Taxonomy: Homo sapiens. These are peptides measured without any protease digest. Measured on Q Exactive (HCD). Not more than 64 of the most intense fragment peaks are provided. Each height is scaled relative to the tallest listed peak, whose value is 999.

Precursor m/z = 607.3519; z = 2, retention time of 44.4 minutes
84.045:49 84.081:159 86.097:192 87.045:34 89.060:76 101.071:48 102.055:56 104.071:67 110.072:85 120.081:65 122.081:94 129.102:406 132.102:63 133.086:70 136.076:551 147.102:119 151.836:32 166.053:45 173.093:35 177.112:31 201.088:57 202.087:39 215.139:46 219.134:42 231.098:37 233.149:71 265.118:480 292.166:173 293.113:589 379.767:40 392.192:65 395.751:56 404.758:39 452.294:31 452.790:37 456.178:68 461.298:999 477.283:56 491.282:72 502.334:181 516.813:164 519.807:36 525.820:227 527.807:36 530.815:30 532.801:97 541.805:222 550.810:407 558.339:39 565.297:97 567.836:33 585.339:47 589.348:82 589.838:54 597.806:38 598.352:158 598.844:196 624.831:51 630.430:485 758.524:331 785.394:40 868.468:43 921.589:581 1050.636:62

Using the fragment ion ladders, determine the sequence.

The neutral mass is 1212.689 Da for the 2+ precursor at m/z 607.3519.

y ions: C-terminus first, starting mass water plus a proton (19.018):
y1 132.102: +113.084 = L/I
y2 233.149: +101.047 = T
y4 502.334: +269.185 = a gap that could be L/I + R
y5 630.430: +128.096 = K
y6 758.524: +128.094 = K
y7 921.589: +163.065 = Y
y8 1050.636: +129.047 = E
Intact peptide (MH+) less the final y ion: 163.06 = Y

In the b series, reading runs from the N-terminus and begins at a proton (1.007):
b2 293.113: +292.106 = a gap that could be E + Y
b3 456.178: +163.065 = Y
b? 868.468: +412.290 = an unresolved gap
Final b -> MH+ less water: 327.22 = an unresolved gap

Given the precursor mass, the b ion at 868.468 and the y ion at 502.334 break bonds that are 156.10 apart: R
Given the precursor mass, the b ion at 868.468 and the y ion at 233.149 break bonds that are 113.09 apart: L/I

The matched sequence, YEYKKRLTL, has a theoretical mass of 1212.687 Da. Note that the steps do not separate L from I.

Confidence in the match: 99%
Fragment matches: 84.045 (imm(E-H2O)) | 84.081 (imm(K-NH3)) | 86.097 (imm(L/I)) | 102.055 (imm(E)) | 132.102 (y1+) | 136.076 (imm(Y)) | 215.139 (y2-H2O+) | 233.149 (y2+) | 265.118 (a2+) | 292.166 (YK internal) | 293.113 (b2+) | 379.767 (y6++) | 452.294 (y7-H2O++) | 452.790 (y7-NH3++) | 456.178 (b3+) | 461.298 (y7++) | 491.282 (b7++) | 502.334 (y4+) | 516.813 (y8-H2O++) | 525.820 (y8++) | 532.801 (b8-H2O++) | 541.805 (b8++) | 598.352 (precursor-H2O++) | 598.844 (precursor-NH3++) | 630.430 (y5+) | 758.524 (y6+) | 868.468 (b6+) | 921.589 (y7+) | 1050.636 (y8+)